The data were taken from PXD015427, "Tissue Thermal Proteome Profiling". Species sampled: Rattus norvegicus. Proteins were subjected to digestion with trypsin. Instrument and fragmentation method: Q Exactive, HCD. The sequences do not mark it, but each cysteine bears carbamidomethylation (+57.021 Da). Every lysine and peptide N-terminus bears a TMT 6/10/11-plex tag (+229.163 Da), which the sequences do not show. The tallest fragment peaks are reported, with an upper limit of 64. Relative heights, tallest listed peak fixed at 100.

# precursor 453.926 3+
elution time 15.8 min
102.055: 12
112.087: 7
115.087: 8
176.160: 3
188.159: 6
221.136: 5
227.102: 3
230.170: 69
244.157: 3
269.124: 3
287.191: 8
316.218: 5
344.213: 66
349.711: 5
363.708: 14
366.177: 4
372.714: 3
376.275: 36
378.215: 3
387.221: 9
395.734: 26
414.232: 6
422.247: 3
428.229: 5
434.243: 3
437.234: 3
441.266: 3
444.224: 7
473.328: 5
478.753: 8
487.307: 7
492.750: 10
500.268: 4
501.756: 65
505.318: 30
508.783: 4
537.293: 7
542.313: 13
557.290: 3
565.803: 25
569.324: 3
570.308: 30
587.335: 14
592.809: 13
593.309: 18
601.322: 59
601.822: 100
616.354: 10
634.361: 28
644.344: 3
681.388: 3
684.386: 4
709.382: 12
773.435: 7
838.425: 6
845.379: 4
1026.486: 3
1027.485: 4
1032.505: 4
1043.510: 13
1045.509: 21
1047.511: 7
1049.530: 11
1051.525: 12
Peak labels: y1 (376.275) | y2 (505.318) | y3 (634.361) | y4++ (395.734) | y6++ (508.783) | y7++ (537.293) | b1 (287.191) | b2 (344.213) | b3 (441.266) | b4 (570.308) | b5++ (363.708) | b6++ (428.229) | b7++ (492.750) | y2-H2O (487.307) | y2-H2O++ (244.157) | y3-H2O (616.354) | y4-NH3 (773.435) | y4-NH3++ (387.221) | y6-NH3++ (500.268) | b5-NH3 (709.382) | b6-NH3 (838.425) | a2 (316.218) | a4 (542.313) | E immonium (102.055) | R-NH3 immonium (112.087) | cleaved tag (230.170)
Best candidate: GGPEREEK 99%
PTMs: only the fixed ones; Elemental formula: C52[13C]8H100N14[15N]2O19; Calculated mass: 1358.7560 Da; Share of listed intensity explained: 48%; Backbone bonds with an ion: 7 of 7; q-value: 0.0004; Protein: RNA-binding protein 10 (Rbm10, P70501); Organism: Rattus norvegicus; Order not shown by the fragments: none